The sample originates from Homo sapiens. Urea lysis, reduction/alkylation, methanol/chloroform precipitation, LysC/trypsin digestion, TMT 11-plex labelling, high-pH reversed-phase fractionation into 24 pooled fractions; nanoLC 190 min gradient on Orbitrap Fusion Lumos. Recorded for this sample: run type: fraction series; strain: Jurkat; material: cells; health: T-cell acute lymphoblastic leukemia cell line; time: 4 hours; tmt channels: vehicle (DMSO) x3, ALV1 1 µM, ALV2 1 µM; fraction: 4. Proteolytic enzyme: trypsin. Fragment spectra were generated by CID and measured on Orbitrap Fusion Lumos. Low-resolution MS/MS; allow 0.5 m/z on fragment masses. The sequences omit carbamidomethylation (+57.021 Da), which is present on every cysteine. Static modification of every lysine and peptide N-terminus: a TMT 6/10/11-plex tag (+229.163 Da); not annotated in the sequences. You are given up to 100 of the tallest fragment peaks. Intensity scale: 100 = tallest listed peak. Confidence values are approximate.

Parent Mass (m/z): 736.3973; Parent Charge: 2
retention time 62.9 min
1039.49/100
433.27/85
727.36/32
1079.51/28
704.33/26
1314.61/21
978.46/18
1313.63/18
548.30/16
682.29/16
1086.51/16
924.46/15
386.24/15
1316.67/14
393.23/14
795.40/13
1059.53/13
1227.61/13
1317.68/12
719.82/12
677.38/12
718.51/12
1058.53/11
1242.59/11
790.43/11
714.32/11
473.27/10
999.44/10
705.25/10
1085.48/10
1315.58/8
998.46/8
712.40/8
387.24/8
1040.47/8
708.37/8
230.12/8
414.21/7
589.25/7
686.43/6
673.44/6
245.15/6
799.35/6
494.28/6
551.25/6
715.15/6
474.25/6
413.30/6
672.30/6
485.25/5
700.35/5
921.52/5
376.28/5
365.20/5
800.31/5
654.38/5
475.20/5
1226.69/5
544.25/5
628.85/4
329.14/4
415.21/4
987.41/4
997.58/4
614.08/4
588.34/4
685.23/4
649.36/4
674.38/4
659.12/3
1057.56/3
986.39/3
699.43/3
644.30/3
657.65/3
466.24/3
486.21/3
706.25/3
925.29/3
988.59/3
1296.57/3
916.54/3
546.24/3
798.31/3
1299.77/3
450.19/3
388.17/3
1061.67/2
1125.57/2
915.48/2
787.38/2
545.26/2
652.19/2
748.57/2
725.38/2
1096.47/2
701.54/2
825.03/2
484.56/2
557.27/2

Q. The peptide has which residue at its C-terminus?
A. The residue is lysine (K).

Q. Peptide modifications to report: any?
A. No reportable modification.

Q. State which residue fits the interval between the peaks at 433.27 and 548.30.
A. Difference 115.03, in line with aspartate (D) (residue mass 115.03).

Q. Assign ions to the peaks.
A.
376.28: y_1 +K
433.27: y_2 +G
548.30: y_3 +D
677.38: y_4 +E
790.43: y_5 +L
921.52: y_6 +M
978.46: y_7 +G
1079.51: y_8 +T
393.23: b_1 +Y
494.28: b_2 +T
551.25: b_3 +G
682.29: b_4 +M
795.40: b_5 +L
924.46: b_6 +E
1039.49: b_7 +D
1096.47: b_8 +G
365.20: a_1
466.24: a_2
727.36: precursor-H2O(2+)
925.29: b_6 13C
1040.47: b_7 13C

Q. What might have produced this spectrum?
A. YTGMLEDGK 99%

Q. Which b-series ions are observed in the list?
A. b1, b2, b3, b4, b5, b6, b7 and b8.